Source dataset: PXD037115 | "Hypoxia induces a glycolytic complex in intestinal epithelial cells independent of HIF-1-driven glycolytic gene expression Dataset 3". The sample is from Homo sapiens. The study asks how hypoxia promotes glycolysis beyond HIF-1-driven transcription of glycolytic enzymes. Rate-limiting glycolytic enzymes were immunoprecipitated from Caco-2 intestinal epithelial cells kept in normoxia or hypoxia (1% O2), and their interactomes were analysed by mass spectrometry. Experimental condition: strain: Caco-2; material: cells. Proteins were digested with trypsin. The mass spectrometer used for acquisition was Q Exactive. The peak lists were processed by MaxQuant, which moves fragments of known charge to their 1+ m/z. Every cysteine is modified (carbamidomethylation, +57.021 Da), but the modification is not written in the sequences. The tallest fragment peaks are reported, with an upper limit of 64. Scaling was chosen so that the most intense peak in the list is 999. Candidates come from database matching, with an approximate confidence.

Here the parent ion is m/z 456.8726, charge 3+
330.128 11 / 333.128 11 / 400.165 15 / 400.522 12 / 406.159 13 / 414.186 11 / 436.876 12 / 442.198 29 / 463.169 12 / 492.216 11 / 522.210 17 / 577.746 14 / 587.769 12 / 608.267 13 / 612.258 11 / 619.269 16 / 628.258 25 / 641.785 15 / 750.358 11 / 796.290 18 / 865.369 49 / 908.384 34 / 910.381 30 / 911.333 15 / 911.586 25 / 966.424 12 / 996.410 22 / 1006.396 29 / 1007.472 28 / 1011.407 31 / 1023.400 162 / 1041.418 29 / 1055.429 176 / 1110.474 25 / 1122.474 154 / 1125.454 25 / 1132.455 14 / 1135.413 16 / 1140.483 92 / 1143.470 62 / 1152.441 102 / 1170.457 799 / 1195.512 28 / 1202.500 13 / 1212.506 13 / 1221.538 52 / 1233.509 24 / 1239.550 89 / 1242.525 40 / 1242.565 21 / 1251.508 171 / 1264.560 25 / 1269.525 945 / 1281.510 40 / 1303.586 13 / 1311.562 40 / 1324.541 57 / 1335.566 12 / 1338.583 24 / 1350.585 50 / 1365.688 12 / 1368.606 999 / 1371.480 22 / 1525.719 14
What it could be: unidentified
Neutral mass: 1367.596 Da